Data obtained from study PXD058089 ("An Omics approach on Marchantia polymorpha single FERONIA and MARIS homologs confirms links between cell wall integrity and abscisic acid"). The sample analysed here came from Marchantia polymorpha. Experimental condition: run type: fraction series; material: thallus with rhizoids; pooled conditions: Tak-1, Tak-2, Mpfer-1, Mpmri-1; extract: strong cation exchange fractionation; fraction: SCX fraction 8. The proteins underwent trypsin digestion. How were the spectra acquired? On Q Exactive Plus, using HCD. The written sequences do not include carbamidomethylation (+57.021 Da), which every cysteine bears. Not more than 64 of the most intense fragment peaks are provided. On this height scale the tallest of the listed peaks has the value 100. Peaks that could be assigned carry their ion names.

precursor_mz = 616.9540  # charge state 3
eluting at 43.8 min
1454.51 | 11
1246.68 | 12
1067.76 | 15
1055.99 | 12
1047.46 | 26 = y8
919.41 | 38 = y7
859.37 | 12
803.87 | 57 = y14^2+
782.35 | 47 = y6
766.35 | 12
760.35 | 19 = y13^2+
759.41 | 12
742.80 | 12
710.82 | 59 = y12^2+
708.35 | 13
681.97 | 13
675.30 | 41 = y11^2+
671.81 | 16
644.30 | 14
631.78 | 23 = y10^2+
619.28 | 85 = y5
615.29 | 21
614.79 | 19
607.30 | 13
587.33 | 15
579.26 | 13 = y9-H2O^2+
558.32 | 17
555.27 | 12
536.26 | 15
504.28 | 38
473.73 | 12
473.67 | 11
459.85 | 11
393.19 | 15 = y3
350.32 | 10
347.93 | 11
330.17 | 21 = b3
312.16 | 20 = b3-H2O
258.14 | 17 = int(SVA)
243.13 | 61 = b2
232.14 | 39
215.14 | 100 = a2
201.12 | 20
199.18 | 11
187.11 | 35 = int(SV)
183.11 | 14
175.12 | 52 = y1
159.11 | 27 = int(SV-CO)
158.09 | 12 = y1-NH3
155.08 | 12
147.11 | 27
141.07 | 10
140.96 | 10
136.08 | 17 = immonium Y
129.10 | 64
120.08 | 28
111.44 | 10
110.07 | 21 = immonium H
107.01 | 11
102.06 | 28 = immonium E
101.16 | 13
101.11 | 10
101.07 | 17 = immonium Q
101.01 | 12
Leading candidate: LESVASSQQHYPESMR, probability 99%
Modifications: none
Chemical formula: C77H121N23O28S
Calculated monoisotopic mass: 1847.8472 Da
Mass error: -3.8 ppm
Explained intensity: 57%
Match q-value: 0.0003
Protein: V-ATPase proteolipid subunit C-like domain-containing protein (AXG93_4620s1400, A0A176VZH7)
Protein positions: 87-102